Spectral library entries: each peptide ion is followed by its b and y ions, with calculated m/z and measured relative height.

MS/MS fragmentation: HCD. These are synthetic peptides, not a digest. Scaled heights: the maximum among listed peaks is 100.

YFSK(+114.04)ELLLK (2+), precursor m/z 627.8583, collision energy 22
147.113 : 39% = y(1)
260.197 : 21% = y(2)
311.139 : 45% = b(2)
373.281 : 12% = y(3)
398.171 : 4% = b(3)
472.792 : 30% = y(7)++
486.365 : 7% = y(4)
546.327 : 24% = y(8)++
615.408 : 14% = y(5)
640.309 : 6% = b(4)
857.545 : 11% = y(6)
882.436 : 8% = b(6)
944.578 : 100% = y(7)
995.520 : 19% = b(7)
1091.646 : 8% = y(8)
1108.604 : 32% = b(8)

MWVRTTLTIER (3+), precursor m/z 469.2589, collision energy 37
175.119 : 77% = y(1)
304.162 : 20% = y(2)
318.127 : 5% = b(2)
417.246 : 20% = y(3)
495.291 : 10% = y(8)++
518.293 : 44% = y(4)
544.825 : 80% = y(9)++
573.297 : 3% = b(4)
631.377 : 15% = y(5)
637.864 : 100% = y(10)++
732.425 : 13% = y(6)
775.392 : 6% = b(6)
833.473 : 21% = y(7)

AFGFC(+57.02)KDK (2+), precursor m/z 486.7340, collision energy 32
147.113 : 7% = y(1)
219.113 : 18% = b(2)
262.140 : 6% = y(2)
276.134 : 8% = b(3)
349.171 : 5% = y(5)++
377.681 : 19% = y(6)++
390.235 : 9% = y(3)
451.215 : 40% = y(7)++
550.265 : 23% = y(4)
697.334 : 13% = y(5)
754.355 : 100% = y(6)
826.355 : 2% = b(7)
901.424 : 6% = y(7)

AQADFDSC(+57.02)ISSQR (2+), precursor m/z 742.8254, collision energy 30
175.119 : 7% = y(1)
200.103 : 95% = b(2)
271.140 : 22% = b(3)
303.178 : 5% = y(2)
386.167 : 13% = b(4)
390.210 : 14% = y(3)
477.242 : 41% = y(4)
533.235 : 5% = b(5)
550.245 : 3% = y(9)++
590.326 : 15% = y(5)
643.278 : 1% = y(11)++
648.262 : 3% = b(6)
707.307 : 3% = y(12)++
750.356 : 19% = y(6)
837.388 : 53% = y(7)
952.415 : 62% = y(8)
1099.484 : 47% = y(9)
1214.511 : 52% = y(10)
1285.548 : 100% = y(11)

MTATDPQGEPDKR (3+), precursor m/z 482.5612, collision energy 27
152.111 : 2% = y(2)++
175.119 : 3% = y(1)
233.095 : 19% = b(2)
258.150 : 3% = y(4)++
303.214 : 25% = y(2)
304.133 : 1% = b(3)
415.212 : 2% = y(7)++
463.738 : 100% = y(8)++
515.294 : 14% = y(4)
520.207 : 4% = b(5)
521.252 : 14% = y(9)++
571.775 : 26% = y(10)++
607.294 : 87% = y(11)++
644.336 : 2% = y(5)
657.818 : 75% = y(12)++
701.358 : 15% = y(6)
829.416 : 2% = y(7)
926.469 : 15% = y(8)
1041.496 : 2% = y(9)
1142.544 : 1% = y(10)

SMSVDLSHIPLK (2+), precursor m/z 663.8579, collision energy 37
147.113 : 42% = y(1)
219.080 : 54% = b(2)
260.197 : 15% = y(2)
306.112 : 31% = b(3)
357.250 : 100% = y(3)
404.258 : 2% = y(7)++
461.771 : 4% = y(8)++
470.334 : 17% = y(4)
511.306 : 2% = y(9)++
520.207 : 4% = b(5)
534.263 : 6% = b(10)++
554.822 : 5% = y(10)++
607.393 : 5% = y(5)
694.425 : 15% = y(6)
807.509 : 11% = y(7)
857.382 : 8% = b(8)
922.536 : 26% = y(8)
970.466 : 6% = b(9)
1021.604 : 6% = y(9)
1108.636 : 16% = y(10)

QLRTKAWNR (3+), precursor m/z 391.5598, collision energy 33
175.119 : 61% = y(1)
242.150 : 3% = b(2)
289.162 : 43% = y(2)
398.251 : 6% = b(3)
466.265 : 15% = y(7)++
475.241 : 100% = y(3)
499.299 : 26% = b(4)
522.807 : 33% = y(8)++
546.278 : 83% = y(4)
627.394 : 5% = b(5)
674.373 : 9% = y(5)
775.421 : 6% = y(6)